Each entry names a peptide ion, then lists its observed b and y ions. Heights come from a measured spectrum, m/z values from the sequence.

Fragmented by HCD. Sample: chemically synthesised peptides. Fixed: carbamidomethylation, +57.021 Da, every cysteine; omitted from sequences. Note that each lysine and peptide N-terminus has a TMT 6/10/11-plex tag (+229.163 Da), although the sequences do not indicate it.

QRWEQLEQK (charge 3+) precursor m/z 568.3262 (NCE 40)
252.671 : 3 [y2^2+]
257.669 : 42 [b2^2+]
317.192 : 1 [y3^2+]
350.708 : 7 [b3^2+]
358.229 : 27 [b1]
376.276 : 100 [y1]
415.230 : 64 [b4^2+]
479.259 : 64 [b5^2+]
504.334 : 93 [y2]
514.330 : 18 [b2]
535.801 : 21 [b6^2+]
600.322 : 46 [b7^2+]
633.377 : 84 [y3]
664.351 : 18 [b8^2+]
673.375 : 34 [y8^2+]
700.409 : 5 [b3]
746.461 : 39 [y4]
829.452 : 28 [b4]
874.520 : 15 [y5]
957.510 : 18 [b5]
1003.562 : 7 [y6]
1070.594 : 7 [b6]
1189.641 : 12 [y7]
1199.637 : 18 [b7]
1327.696 : 5 [b8]
1345.743 : 10 [y8]

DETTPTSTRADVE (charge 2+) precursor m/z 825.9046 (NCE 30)
247.129 : 2 [y2]
345.197 : 16 [b1]
474.240 : 11 [b2]
575.287 : 6 [b3]
609.812 : 9 [b9^2+]
645.330 : 4 [b10^2+]
676.335 : 16 [b4]
702.844 : 100 [b11^2+]
752.378 : 23 [b12^2+]
777.374 : 1 [y7]
874.436 : 3 [b6]
975.474 : 9 [y9]
1076.522 : 2 [y10]
1177.570 : 4 [y11]
1306.612 : 3 [y12]

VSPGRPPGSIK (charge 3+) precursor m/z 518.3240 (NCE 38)
329.239 : 51 [b1]
363.727 : 91 [b5^2+]
365.737 : 32 [y5^2+]
376.276 : 43 [y1]
412.253 : 3 [b6^2+]
414.263 : 100 [y6^2+]
416.271 : 66 [b2]
489.290 : 1 [b8^2+]
489.360 : 17 [y2]
520.824 : 1 [y8^2+]
532.806 : 6 [b9^2+]
569.351 : 31 [y9^2+]
570.345 : 27 [b4]
576.392 : 15 [y3]
589.348 : 5 [b10^2+]
612.867 : 61 [y10^2+]
633.413 : 33 [y4]
726.446 : 7 [b5]
730.466 : 50 [y5]
827.519 : 58 [y6]
1137.694 : 2 [y9]

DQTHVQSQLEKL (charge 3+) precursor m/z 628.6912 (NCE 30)
132.102 : 1 [y1]
345.197 : 13 [b1]
356.185 : 100 [b4^2+]
405.719 : 47 [b5^2+]
469.748 : 81 [b6^2+]
473.256 : 5 [b2]
489.360 : 32 [y2]
513.264 : 28 [b7^2+]
537.821 : 4 [y7^2+]
574.303 : 25 [b3]
577.294 : 30 [b8^2+]
587.356 : 3 [y8^2+]
618.402 : 50 [y3]
633.836 : 21 [b9^2+]
655.885 : 4 [y9^2+]
698.357 : 13 [b10^2+]
711.362 : 40 [b4]
731.486 : 37 [y4]
770.438 : 2 [y11^2+]
810.431 : 21 [b5]
859.545 : 16 [y5]
938.489 : 3 [b6]
946.577 : 44 [y6]
1074.636 : 25 [y7]
1173.704 : 4 [y8]

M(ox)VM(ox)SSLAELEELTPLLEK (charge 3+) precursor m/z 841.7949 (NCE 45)
376.276 : 89 [y1]
377.206 : 12 [b1]
414.773 : 3 [y5^2+]
476.274 : 27 [b2]
505.318 : 71 [y2]
618.402 : 72 [y3]
623.309 : 22 [b3]
710.341 : 11 [b4]
731.486 : 26 [y4]
797.373 : 55 [b5]
828.539 : 100 [y5]
910.458 : 40 [b6]
929.587 : 16 [y6]
981.495 : 25 [b7]
1042.671 : 6 [y7]
1110.537 : 43 [b8]
1171.714 : 3 [y8]
1223.621 : 3 [b9]

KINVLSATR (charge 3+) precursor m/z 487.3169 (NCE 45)
175.119 : 71 [y1]
276.167 : 6 [y2]
294.218 : 34 [b1^2+]
347.204 : 9 [y3]
350.760 : 16 [b2^2+]
407.781 : 100 [b3^2+]
434.236 : 23 [y4]
457.315 : 44 [b4^2+]
513.857 : 22 [b5^2+]
547.320 : 24 [y5]
557.373 : 20 [b6^2+]
587.428 : 5 [b1]
643.416 : 5 [b8^2+]
646.388 : 9 [y6]
760.431 : 10 [y7]
814.555 : 7 [b3]
873.515 : 12 [y8]

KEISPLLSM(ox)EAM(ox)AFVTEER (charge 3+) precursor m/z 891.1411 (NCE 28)
175.119 : 24 [y1]
304.162 : 24 [y2]
358.739 : 17 [b2^2+]
415.281 : 17 [b3^2+]
433.204 : 9 [y3]
458.797 : 34 [b4^2+]
534.252 : 35 [y4]
563.865 : 70 [b6^2+]
620.407 : 100 [b7^2+]
633.320 : 20 [y5]
663.924 : 53 [b8^2+]
716.808 : 9 [y12^2+]
737.441 : 21 [b9^2+]
780.389 : 31 [y6]
801.962 : 62 [b10^2+]
837.481 : 44 [b11^2+]
851.426 : 33 [y7]
878.418 : 15 [y15^2+]
910.999 : 25 [b12^2+]
916.587 : 16 [b4]
946.517 : 16 [b13^2+]
998.461 : 20 [y8]
1020.052 : 10 [b14^2+]
1069.498 : 29 [y9]
1198.541 : 9 [y10]
1239.808 : 12 [b7]
1432.608 : 14 [y12]

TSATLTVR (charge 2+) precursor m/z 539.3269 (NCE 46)
175.119 : 100 [y1]
274.187 : 7 [y2]
331.218 : 14 [b1]
375.235 : 6 [y3]
418.250 : 18 [b2]
488.319 : 6 [y4]
489.287 : 37 [b3]
590.335 : 72 [b4]
660.404 : 6 [y6]
703.419 : 27 [b5]
747.436 : 11 [y7]
804.466 : 13 [b6]

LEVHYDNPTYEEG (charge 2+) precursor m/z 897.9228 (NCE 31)
205.082 : 3 [y2]
334.124 : 2 [y3]
343.254 : 3 [b1]
472.297 : 16 [b2]
493.761 : 23 [b6^2+]
497.188 : 3 [y4]
550.782 : 100 [b7^2+]
571.365 : 22 [b3]
599.309 : 32 [b8^2+]
649.833 : 34 [b9^2+]
695.288 : 14 [y6]
708.424 : 29 [b4]
731.364 : 8 [b10^2+]
795.885 : 30 [b11^2+]
809.331 : 1 [y7]
860.407 : 10 [b12^2+]
871.488 : 12 [b5]
986.514 : 29 [b6]
1100.557 : 43 [b7]
1298.658 : 3 [b9]

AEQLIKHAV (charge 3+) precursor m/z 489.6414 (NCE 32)
118.086 : 1 [y1]
189.123 : 4 [y2]
301.207 : 1 [b1]
326.182 : 15 [y3]
342.224 : 2 [y4^2+]
398.766 : 2 [y5^2+]
430.250 : 6 [b2]
558.308 : 20 [b3]
571.371 : 100 [b6^2+]
639.900 : 8 [b7^2+]
671.393 : 19 [b4]
683.440 : 11 [y4]
784.477 : 3 [b5]
796.524 : 2 [y5]